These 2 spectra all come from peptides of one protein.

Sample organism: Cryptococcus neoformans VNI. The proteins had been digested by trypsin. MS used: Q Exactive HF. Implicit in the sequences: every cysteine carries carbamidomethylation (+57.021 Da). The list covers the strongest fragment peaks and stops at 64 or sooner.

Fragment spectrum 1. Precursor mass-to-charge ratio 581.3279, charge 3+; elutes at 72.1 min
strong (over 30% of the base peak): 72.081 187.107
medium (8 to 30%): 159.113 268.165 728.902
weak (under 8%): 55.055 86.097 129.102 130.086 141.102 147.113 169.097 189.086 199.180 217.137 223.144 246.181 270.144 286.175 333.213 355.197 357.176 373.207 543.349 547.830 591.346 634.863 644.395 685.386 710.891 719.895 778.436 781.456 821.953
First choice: VSVSTSSSLLHTPISVK
Match confidence: confident, 99%
Peak annotations:
72.081 → immonium V
86.097 → immonium L/I
129.102 → y1-H2O
130.086 → y1-NH3
147.113 → y1
159.113 → a2
169.097 → b2-H2O
187.107 → b2
189.086 → internal ST
246.181 → y2
268.165 → b3-H2O
286.175 → b3
333.213 → y3
355.197 → b4-H2O
373.207 → b4
543.349 → y5
547.830 → y10++
591.346 → y11++
634.863 → y12++
644.395 → y6
685.386 → y13++
719.895 → y14-H2O++
728.902 → y14++
778.436 → y15++
781.456 → y7
821.953 → y16++

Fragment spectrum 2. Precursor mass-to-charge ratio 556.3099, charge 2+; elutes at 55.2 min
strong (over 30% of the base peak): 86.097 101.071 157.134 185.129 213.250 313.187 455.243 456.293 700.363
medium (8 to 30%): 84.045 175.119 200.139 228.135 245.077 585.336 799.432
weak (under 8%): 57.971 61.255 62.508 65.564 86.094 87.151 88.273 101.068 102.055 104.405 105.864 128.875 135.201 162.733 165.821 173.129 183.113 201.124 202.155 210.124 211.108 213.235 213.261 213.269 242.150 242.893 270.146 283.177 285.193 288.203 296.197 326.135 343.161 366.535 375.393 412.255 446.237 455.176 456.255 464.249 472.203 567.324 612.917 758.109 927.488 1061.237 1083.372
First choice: AIQVDEPAIR
Match confidence: confident, 99%
Peak annotations:
84.045 → immonium E-H2O
86.097 → immonium L/I
101.071 → immonium Q
102.055 → immonium E
157.134 → a2
175.119 → y1
185.129 → b2
200.139 → internal QV-CO
228.135 → internal QV
242.150 → internal IQ
245.077 → internal DE
285.193 → a3
288.203 → y2
313.187 → b3
343.161 → internal QVD
412.255 → b4
455.243 → y8-H2O++
456.293 → y4
464.249 → y8++
472.203 → internal QVDE
567.324 → y5-H2O
585.336 → y5
700.363 → y6
799.432 → y7
927.488 → y8

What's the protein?
5-methyltetrahydropteroyltriglutamate--homocysteine S-methyltransferase (CNAG_01890, J9VXF1).

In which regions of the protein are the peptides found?
VSVSTSSSLLHTPISVK (325-341), AIQVDEPAIR (603-612).

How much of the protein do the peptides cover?
Covered: 27 of 763 residues = 4%.